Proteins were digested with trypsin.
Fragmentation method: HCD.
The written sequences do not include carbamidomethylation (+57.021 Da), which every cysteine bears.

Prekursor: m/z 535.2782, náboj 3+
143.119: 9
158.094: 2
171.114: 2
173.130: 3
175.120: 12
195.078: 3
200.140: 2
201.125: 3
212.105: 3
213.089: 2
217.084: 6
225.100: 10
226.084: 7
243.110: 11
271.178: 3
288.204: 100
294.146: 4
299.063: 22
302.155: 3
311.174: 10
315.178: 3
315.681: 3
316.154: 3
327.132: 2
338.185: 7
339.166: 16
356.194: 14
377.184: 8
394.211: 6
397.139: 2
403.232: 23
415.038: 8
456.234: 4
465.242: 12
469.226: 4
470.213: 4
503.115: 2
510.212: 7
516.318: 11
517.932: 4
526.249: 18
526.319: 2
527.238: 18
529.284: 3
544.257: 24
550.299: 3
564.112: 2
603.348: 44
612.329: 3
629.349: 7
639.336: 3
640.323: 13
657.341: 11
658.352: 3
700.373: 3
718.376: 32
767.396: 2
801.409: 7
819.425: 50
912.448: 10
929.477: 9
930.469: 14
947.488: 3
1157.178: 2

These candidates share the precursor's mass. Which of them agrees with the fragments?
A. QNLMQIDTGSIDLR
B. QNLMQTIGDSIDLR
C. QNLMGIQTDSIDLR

C. Compare the matched b and y ions: 7 for A, 8 for B and 12 for C.

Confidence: very strong, 99%
Marked peaks: y1 = 175.120, y2 = 288.204, y3 = 403.232, y4 = 516.318, y5 = 603.348, y6 = 718.376, y7 = 819.425, y8 = 947.488, b2 = 243.110, b3 = 356.194, b5 = 544.257, b6 = 657.341, y1-NH3 = 158.094, y2-NH3 = 271.178, y6-H2O = 700.373, y7-H2O = 801.409, y8-H2O = 929.477, y8-H2O 2+ = 465.242, y10-H2O 2+ = 550.299, b2-H2O = 225.100, b2-NH3 = 226.084, b3-H2O = 338.185, b3-NH3 = 339.166, b4-H2O = 469.226, b4-NH3 = 470.213, b5-H2O = 526.249, b6-H2O = 639.336, b7-H2O = 767.396, a6 = 629.349, internal GI-CO = 143.119, internal GI = 171.114, internal SI-CO = 173.130, internal SI = 201.125, internal TD = 217.084, internal LMG = 302.155, internal DSI = 316.154